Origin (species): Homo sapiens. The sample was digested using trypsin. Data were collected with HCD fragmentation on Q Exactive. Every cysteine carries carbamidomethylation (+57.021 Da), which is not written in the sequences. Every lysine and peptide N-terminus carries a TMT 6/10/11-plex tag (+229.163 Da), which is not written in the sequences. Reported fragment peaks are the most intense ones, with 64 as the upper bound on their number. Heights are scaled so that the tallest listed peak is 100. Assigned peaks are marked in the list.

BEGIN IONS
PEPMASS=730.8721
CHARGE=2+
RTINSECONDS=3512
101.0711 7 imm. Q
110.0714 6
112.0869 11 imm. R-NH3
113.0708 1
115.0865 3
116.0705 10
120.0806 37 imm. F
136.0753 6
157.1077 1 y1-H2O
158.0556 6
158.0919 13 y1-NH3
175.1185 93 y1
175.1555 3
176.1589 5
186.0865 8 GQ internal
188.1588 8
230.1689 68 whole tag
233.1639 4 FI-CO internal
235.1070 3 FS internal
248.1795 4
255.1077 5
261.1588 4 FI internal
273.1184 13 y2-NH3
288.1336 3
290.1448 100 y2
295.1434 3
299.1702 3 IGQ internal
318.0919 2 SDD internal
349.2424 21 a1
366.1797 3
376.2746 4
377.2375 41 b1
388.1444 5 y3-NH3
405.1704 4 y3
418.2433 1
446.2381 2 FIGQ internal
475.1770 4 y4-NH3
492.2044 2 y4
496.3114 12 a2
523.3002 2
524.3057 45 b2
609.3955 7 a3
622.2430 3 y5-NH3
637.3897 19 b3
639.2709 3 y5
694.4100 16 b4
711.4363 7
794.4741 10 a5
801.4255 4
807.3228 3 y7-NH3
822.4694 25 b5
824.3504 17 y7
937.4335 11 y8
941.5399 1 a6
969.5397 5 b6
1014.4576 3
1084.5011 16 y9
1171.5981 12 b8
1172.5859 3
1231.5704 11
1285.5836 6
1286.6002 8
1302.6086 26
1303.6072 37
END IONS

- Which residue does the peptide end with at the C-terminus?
  R (arginine).

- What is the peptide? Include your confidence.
  FFIGQFSDDR
Estimated probability: 0.99

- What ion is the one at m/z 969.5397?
  The peak at m/z 969.5397 is the ion b6, which here means the first 6 residues (FFIGQF), charge 1+.

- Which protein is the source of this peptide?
  DNA mismatch repair protein Msh6 (MSH6, P52701), residues 568 to 577.